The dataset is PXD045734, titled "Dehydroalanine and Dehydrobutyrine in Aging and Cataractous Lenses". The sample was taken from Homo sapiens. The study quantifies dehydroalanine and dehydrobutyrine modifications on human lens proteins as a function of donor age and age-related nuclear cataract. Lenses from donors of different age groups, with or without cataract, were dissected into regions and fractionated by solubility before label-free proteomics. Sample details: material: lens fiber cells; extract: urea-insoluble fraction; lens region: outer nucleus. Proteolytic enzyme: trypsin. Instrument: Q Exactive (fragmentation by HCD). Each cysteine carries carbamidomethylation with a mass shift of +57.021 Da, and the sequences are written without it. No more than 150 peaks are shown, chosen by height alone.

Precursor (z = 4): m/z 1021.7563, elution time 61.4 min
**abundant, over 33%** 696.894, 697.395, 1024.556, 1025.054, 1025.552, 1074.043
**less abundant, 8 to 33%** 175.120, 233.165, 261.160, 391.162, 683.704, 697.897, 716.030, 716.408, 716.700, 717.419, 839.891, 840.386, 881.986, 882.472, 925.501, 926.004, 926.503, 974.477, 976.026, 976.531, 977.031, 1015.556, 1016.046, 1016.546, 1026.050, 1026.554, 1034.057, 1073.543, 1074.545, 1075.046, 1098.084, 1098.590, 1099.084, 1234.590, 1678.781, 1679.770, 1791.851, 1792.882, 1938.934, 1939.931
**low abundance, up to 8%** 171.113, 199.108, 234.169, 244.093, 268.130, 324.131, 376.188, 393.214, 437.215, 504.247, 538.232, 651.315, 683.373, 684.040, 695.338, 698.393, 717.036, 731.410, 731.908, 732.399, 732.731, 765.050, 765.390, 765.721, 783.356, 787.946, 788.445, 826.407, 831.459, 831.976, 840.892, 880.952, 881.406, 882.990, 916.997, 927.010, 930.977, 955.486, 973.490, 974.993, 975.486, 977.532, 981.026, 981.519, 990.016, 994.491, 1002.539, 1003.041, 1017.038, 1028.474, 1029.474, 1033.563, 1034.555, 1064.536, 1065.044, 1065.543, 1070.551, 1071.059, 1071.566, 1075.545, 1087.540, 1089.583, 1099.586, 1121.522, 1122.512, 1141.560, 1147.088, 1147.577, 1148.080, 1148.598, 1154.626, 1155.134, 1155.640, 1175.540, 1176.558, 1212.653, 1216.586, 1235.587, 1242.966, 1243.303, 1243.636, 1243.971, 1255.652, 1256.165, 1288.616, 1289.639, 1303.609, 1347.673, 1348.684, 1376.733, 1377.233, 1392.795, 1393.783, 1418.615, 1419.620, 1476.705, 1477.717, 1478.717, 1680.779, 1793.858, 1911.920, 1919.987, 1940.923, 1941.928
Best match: LFDQFFGEHLLESDLFPTSTSLS(ph)PFYLRPPSFLR (98%)
PTMs: phosphorylation on S23 | Chemical formula: C191H276N43O55P | Precursor error: +2.5 ppm | Share of listed intensity explained: 72% | Protein match: Alpha-crystallin B chain (CRYAB, P02511) | Species: Homo sapiens | Measured neutral mass: 4082.996 Da | Residues the ladder does not order: L1-F2, F6-L10, S13-D14, P17-S19, T20-S23, P24-R28, P29-L33
Assigned peaks: 171.113 -> internal-PT-CO; 175.120 -> y1; 199.108 -> internal-PT; 233.165 -> a2; 234.169 -> a2 M+1; 244.093 -> internal-DQ; 261.160 -> b2; 324.131 -> internal-GEH; 376.188 -> b3; 391.162 -> internal-FDQ; 437.215 -> internal-GEHL; 504.247 -> b4; 538.232 -> internal-FDQF; 651.315 -> b5; 696.894 -> y11 2+; 697.395 -> y11 2+ M+1; 697.897 -> y11 2+ M+2; 698.393 -> y11 2+ M+3; 716.030 -> y18 3+; 716.408 -> y6; 731.410 -> y12-H3PO4 2+; 731.908 -> y12-H3PO4 2+ M+1; 765.050 -> y19 3+; 765.390 -> y19 3+ M+1; 765.721 -> y19 3+ M+2; 787.946 -> y13-H3PO4 2+; 788.445 -> y13-H3PO4 2+ M+1; 831.459 -> y14-H3PO4 2+; 839.891 -> b14 2+; 840.386 -> b14 2+ M+1; 840.892 -> b14 2+ M+2; 881.986 -> y15-H3PO4 2+; 925.501 -> y16-H3PO4 2+; 926.004 -> y16-H3PO4 2+ M+1; 926.503 -> y16-H3PO4 2+ M+2; 927.010 -> y16-H3PO4 2+ M+3; 930.977 -> y15 2+; 976.026 -> y17-H3PO4 2+; 976.531 -> y17-H3PO4 2+ M+1; 977.031 -> y17-H3PO4 2+ M+2; 977.532 -> y17-H3PO4 2+ M+3; 1024.556 -> y18-H3PO4 2+; 1025.054 -> y18-H3PO4 2+ M+1; 1025.552 -> y18-H3PO4 2+ M+2; 1026.050 -> y18-H3PO4 2+ M+3; 1064.536 -> y18-H2O 2+; 1065.044 -> y18-H2O 2+ M+1; 1065.543 -> y18-H2O 2+ M+2; 1073.543 -> y18 2+; 1074.043 -> y18 2+ M+1; 1074.545 -> y18 2+ M+2; 1075.046 -> y18 2+ M+3; 1098.084 -> y19-H3PO4 2+; 1098.590 -> y19-H3PO4 2+ M+1; 1099.084 -> y19-H3PO4 2+ M+2; 1099.586 -> y19-H3PO4 2+ M+3; 1147.088 -> y19 2+; 1154.626 -> y20-H3PO4 2+; 1155.134 -> y20-H3PO4 2+ M+1; 1155.640 -> y20-H3PO4 2+ M+2; 1216.586 -> b10-H2O; 1234.590 -> b10; 1235.587 -> b10 M+1; 1255.652 -> y22-H3PO4 2+; 1256.165 -> y22-H3PO4 2+ M+1; 1347.673 -> b11; 1348.684 -> b11 M+1; 1376.733 -> y24-H3PO4 2+; 1377.233 -> y24-H3PO4 2+ M+1; 1392.795 -> y11; 1476.705 -> b12; 1477.717 -> b12 M+1; 1478.717 -> b12 M+2; 1678.781 -> b14; 1791.851 -> b15; 1938.934 -> b16; 1939.931 -> b16 M+1; 1940.923 -> b16 M+2; 1941.928 -> b16 M+3